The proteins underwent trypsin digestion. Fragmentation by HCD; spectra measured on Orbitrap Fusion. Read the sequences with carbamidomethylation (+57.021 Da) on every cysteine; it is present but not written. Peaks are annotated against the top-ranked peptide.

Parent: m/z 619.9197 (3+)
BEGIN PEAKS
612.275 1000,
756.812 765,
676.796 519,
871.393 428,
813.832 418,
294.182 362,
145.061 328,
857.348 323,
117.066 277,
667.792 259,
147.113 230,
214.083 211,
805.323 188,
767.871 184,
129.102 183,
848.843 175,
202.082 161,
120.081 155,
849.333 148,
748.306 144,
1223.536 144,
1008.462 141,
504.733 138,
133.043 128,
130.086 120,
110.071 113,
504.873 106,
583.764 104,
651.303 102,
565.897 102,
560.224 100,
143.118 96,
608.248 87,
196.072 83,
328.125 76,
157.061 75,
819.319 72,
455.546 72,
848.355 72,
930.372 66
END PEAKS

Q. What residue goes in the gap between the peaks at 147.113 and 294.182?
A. The difference is 147.069, which corresponds to phenylalanine (F), residue mass 147.068.

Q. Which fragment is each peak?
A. y1 +K = 147.11, y2 +F = 294.18, y5 +NNE = 651.30, y7 +GY = 871.39, y8²⁺ +H = 504.73, y10²⁺ +GT = 583.76, y11 +G = 1223.54, y11²⁺ = 612.28, y12²⁺ +E = 676.80, y13²⁺ +C = 756.81, y14²⁺ +N = 813.83, y15²⁺ +S = 857.35, b2 +GS = 145.06, y1-H2O = 129.10, y1-NH3 = 130.09, y12-H2O²⁺ = 667.79, y14-NH3²⁺ = 805.32, y15-NH3²⁺ = 848.84, b3-H2O = 214.08, b4-H2O = 328.13, a2 = 117.07, SN internal = 202.08, H immonium = 110.07, F immonium = 120.08, C(cam) immonium = 133.04

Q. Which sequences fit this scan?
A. GSSNCEGGTHGYNNEFK
Conf.: 99%

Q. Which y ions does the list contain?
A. y1, y2, y5, y7, y8, y10, y11, y12, y13, y14 and y15.

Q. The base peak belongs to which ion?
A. The peak at m/z 612.275 is assigned to y11²⁺, which represents the last 11 residues (GGTHGYNNEFK), charge 2+.